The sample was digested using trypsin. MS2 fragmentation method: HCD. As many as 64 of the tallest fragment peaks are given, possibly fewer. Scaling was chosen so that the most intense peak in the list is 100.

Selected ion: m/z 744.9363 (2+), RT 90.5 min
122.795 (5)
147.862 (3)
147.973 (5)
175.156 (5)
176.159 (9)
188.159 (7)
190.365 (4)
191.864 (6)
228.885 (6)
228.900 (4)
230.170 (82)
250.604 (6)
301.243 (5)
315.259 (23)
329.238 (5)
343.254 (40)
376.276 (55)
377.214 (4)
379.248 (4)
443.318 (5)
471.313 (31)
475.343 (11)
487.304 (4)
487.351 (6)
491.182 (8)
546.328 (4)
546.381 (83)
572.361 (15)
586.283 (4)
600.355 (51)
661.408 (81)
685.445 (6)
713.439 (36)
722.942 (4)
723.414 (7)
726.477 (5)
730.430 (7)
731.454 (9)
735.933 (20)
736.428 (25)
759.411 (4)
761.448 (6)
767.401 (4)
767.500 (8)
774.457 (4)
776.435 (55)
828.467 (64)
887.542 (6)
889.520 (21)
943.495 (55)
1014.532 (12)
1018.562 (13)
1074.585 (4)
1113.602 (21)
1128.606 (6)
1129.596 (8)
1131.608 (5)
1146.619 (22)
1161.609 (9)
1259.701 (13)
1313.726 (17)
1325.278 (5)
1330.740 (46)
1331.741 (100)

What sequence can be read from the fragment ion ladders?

At charge 2+, a precursor m/z of 744.9363 gives a neutral mass of 1487.858 Da.

y series read C-terminus first; origin at water plus a proton (19.018):
y1 376.276: +357.258 = K(+229.16)
y2 475.343: +99.067 = V
y3 546.381: +71.038 = A
y4 661.408: +115.027 = D
y5 776.435: +115.027 = a mass that would fit D
y6 889.520: +113.085 = L/I
y7 1018.562: +129.042 = E
y8 1146.619: +128.057 = Q
Gap from the last y ion to MH+: 342.25 = L/I with the terminal +229.16

Series: b; read from: N-terminus; start: a proton (1.007):
b1 343.254: +342.247 = L/I with the terminal +229.16
b2 471.313: +128.059 = Q
b3 600.355: +129.042 = E
b4 713.439: +113.084 = L/I
b5 828.467: +115.028 = a mass that would fit D
b6 943.495: +115.028 = D
b7 1014.532: +71.037 = A
b8 1113.602: +99.070 = V
Whole peptide (MH+, less water) minus the last b ion: 357.25 = K(+229.16)

Together the steps give (+229.16)-LQEL<gap 115.028>DAVK(+229.16), with each open stretch written as its mass. Leu and Ile weigh the same, so both are written L.

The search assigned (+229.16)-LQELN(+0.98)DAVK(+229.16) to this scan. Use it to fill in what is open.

N(+0.98) accounts for the 115.028 gap (calc. 115.027).
Calculated mass 1487.860 Da; observed 1487.858 Da.

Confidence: confident, 99%
Fragment assignments: 376.276 (y1) | 475.343 (y2) | 546.381 (y3) | 661.408 (y4) | 776.435 (y5) | 889.520 (y6) | 1018.562 (y7) | 1146.619 (y8) | 343.254 (b1) | 471.313 (b2) | 600.355 (b3) | 713.439 (b4) | 828.467 (b5) | 943.495 (b6) | 1014.532 (b7) | 1113.602 (b8) | 759.411 (y5-NH3) | 1128.606 (y8-H2O) | 1129.596 (y8-NH3) | 315.259 (a1) | 443.318 (a2) | 572.361 (a3) | 685.445 (a4) | 735.933 (prec-H2O++) | 736.428 (prec-NH3++) | 230.170 (tag ion)